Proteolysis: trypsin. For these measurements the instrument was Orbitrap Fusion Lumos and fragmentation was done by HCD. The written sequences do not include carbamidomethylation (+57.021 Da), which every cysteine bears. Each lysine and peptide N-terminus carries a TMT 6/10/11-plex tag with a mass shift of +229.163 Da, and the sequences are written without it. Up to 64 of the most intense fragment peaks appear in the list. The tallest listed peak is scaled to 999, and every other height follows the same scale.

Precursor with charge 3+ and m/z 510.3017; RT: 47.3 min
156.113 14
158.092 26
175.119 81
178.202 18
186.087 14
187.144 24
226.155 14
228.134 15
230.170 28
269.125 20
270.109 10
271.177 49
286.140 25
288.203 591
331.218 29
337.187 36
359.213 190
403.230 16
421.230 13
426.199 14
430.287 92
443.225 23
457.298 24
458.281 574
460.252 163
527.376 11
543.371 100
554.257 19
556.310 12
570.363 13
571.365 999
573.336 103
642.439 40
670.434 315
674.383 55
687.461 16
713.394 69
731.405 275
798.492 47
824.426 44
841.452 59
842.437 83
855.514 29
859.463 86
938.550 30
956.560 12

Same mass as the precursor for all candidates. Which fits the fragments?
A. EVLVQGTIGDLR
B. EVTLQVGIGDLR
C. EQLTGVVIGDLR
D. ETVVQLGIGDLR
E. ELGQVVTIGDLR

Answer: A
Looking at matched b and y ions, we get 15 for A, 8 for B, 7 for C, 7 for D and 9 for E.

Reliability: 99%
Assignments: 158.092 y1-NH3, 175.119 y1, 186.087 int(QG), 228.134 int(VQ), 230.170 whole tag, 271.177 y2-NH3, 286.140 int(IGD), 288.203 y2, 331.218 a1, 359.213 b1, 403.230 y3, 421.230 y8-H2O^2, 430.287 a2, 443.225 y4-NH3, 458.281 b2, 460.252 y4, 543.371 a3, 556.310 y5-NH3, 571.365 b3, 573.336 y5, 642.439 a4, 670.434 b4, 674.383 y6, 713.394 y7-H2O, 731.405 y7, 798.492 b5, 841.452 y8-H2O, 842.437 y8-NH3, 855.514 b6, 859.463 y8, 938.550 b7-H2O, 956.560 b7